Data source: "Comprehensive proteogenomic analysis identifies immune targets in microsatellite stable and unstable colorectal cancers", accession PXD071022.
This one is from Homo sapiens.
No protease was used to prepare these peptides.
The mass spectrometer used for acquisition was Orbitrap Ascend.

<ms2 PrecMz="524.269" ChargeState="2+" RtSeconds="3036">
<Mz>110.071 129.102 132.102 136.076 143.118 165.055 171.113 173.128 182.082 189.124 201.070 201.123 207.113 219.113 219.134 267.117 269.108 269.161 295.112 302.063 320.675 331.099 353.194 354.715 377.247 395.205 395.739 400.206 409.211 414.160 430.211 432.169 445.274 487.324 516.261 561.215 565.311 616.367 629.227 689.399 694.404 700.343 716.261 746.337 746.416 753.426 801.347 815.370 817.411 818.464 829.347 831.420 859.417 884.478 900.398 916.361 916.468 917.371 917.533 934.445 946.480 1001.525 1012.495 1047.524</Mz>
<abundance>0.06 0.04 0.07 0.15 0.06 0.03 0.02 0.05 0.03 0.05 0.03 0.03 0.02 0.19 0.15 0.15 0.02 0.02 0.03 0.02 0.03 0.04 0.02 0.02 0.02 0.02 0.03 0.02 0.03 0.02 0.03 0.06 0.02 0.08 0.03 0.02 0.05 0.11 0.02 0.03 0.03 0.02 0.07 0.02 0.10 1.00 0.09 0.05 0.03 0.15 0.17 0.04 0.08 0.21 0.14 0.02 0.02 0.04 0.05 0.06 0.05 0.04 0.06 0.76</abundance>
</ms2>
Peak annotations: 110.071 immonium H, 132.102 y1, 136.076 immonium Y, 171.113 y2-H2O, 189.124 y2, 267.117 a2, 269.108 MH internal, 295.112 b2, 395.205 HEK internal, 414.160 b3-H2O, 430.211 b7^2, 432.169 b3, 487.324 y5, 561.215 b4, 616.367 y6, 746.337 b6, 753.426 y7, 831.420 a7, 859.417 b7
Sequences that fit: {"YMHEKGLGI": "firm, 99%"}
PTMs: none | Share of listed intensity explained: 39% | Bonds covered: 6 of 8 | Precursor neutral mass: 1046.523 Da | Residues the ladder does not order: Y1-M2, K5-G6